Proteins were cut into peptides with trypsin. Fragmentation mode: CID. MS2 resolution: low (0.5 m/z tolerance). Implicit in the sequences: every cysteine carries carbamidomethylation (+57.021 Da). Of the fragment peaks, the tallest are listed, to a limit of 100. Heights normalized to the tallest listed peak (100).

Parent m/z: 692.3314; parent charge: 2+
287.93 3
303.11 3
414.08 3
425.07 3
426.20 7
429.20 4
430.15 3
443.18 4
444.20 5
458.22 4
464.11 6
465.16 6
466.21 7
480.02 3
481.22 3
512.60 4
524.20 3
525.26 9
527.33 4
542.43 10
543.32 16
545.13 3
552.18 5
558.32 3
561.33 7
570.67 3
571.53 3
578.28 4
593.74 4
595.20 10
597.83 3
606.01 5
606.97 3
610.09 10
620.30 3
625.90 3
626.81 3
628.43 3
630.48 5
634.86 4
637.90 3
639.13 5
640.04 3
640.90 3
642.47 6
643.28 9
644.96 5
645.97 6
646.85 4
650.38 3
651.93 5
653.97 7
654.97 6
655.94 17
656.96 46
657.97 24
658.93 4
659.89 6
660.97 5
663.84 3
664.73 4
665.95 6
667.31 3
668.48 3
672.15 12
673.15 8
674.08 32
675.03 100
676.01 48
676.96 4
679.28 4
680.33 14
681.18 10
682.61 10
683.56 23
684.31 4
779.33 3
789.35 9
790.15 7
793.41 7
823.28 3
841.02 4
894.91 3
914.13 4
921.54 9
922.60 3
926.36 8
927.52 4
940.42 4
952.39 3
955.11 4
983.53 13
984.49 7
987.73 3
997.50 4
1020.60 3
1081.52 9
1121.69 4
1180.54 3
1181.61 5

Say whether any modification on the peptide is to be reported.
Yes. The peptide carries the following: acetylation on the N-terminus.

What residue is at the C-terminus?
The residue is lysine (K).

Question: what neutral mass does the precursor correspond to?
Neutral mass: 1382.648 Da; formula: (m/z − 1.00728) × 2.

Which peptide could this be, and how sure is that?
1. [Acetyl]-MNLGHVEEEVGK (confidence 99%)

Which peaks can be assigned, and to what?
prec-H2O++ (683.56); y5-H2O+ (543.32); y9+ (983.53); y6-H2O+ (672.15); b5+ (595.20); y7+ (789.35); b9+ (1081.52); y8+ (926.36); y5+ (561.33); y9+ isotope (984.49); b4+ (458.22); y8+ isotope (927.52); b5-NH3+ (578.28); b10+ (1180.54); y3+ (303.11); b8+ (952.39); b7+ (823.28); b2+ (287.93)